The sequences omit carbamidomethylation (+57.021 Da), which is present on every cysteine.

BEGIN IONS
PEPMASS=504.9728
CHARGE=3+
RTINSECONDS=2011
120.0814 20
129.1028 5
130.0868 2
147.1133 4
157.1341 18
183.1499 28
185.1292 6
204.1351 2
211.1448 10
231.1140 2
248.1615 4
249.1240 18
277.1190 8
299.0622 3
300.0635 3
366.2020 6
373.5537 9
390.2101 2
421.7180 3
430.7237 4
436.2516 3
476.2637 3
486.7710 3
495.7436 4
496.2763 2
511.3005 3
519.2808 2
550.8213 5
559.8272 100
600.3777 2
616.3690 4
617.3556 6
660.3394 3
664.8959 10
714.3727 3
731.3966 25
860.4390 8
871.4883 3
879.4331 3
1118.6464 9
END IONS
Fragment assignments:
147.1133: y1+
248.1615: y2+
600.3777: y6+
511.3005: y10++
1118.6464: y11+
559.8272: y11++
616.3690: y12++
664.8959: y13++
185.1292: b2+
129.1028: y1-H2O+
130.0868: y1-NH3+
550.8213: y11-H2O++
157.1341: a2+
183.1499: int. LP-CO
211.1448: int. LP
519.2808: int. PGAHR
Proposed peptide: ALPIPGAHRPGVVTK [firm, 99%]
Modified residues: none
Molecular formula: C69H117N21O17
Precursor mass error: +1.9 ppm
Bonds covered: 7 of 14
From protein: Cytosolic 10-formyltetrahydrofolate dehydrogenase (ALDH1L1, O75891)
Residues the ladder does not order: A1-L2, G6-R9, P10-V13

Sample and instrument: The sample under study is from Homo sapiens. For these spectra the fragmentation method was HCD.